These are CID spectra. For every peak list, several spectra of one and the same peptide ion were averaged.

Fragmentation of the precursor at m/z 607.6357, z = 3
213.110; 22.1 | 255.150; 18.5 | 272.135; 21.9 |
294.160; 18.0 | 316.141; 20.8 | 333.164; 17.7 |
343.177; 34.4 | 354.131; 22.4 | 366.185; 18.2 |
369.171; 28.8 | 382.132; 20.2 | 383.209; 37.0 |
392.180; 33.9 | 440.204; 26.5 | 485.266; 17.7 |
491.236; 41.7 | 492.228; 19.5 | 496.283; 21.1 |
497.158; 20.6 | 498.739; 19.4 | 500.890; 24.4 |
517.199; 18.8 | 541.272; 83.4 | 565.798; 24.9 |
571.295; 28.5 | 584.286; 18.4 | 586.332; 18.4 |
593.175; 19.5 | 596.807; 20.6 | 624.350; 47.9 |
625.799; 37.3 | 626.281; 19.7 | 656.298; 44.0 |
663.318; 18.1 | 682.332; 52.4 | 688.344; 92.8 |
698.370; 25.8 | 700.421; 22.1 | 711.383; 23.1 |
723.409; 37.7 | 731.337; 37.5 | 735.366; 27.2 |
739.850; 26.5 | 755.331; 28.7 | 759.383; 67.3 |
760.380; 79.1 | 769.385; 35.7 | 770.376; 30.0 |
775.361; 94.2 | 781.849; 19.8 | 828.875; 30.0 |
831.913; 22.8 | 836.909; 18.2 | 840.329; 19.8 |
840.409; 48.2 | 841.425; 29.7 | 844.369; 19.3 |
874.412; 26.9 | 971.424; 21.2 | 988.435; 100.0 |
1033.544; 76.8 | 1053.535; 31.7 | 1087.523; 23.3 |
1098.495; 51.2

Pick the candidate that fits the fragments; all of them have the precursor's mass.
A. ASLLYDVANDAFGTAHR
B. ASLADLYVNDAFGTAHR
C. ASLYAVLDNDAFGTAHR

B, i.e. ASLADLYVNDAFGTAHR. The b and y ions that match come to 9 for A, 13 for B and 8 for C.

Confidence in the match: very high
Marked peaks: y9 988.435, y14++ 775.361, y6 688.344, y5 541.272, y7 759.383, y12++ 682.332, y13-NH3++ 731.337, y11++ 625.799, y3 383.209, DLY internal 392.180, b6 571.295, y8 874.412, b5-H2O 440.204, y13++ 739.850, y10 1087.523, y15++ 831.913, y9-NH3 971.424, y3-NH3 366.185, y2-H2O 294.160